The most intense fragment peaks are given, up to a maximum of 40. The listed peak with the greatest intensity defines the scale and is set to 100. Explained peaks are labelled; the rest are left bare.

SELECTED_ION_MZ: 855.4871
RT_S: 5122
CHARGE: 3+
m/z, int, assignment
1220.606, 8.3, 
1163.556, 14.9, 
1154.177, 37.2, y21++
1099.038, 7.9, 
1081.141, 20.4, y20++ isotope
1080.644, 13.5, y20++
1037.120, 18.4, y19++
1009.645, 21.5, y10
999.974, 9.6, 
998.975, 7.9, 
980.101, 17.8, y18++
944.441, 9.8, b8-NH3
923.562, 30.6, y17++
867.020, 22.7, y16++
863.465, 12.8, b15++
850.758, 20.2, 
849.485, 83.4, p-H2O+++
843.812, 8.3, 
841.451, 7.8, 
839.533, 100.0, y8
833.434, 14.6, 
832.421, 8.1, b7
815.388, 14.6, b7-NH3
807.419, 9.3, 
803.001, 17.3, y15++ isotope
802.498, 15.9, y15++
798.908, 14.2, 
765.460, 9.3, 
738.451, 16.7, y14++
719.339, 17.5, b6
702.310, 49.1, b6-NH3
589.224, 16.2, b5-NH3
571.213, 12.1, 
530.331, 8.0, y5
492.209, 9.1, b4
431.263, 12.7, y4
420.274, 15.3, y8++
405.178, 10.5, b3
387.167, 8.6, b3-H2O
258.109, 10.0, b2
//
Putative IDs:
* QEFSNLLEKPQLQGIPVLVLGNK (near certain, 99%)
Modified residues: none; Calculated mass: 2563.4374 Da; Explained intensity: 81%; Backbone bonds with an ion: 12 of 22; Observed mass: 2563.439 Da; Residues whose order the peaks leave open: Q1-E2, P10-Q13, G14-I15, P16-L18, L20-K23

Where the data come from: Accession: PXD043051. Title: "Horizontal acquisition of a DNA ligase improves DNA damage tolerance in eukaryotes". Organism of origin: Adineta vaga. Sample conditions: material: whole animal soluble protein extract. Peptides were produced with trypsin as the protease. Spectra were acquired on timsTOF Pro.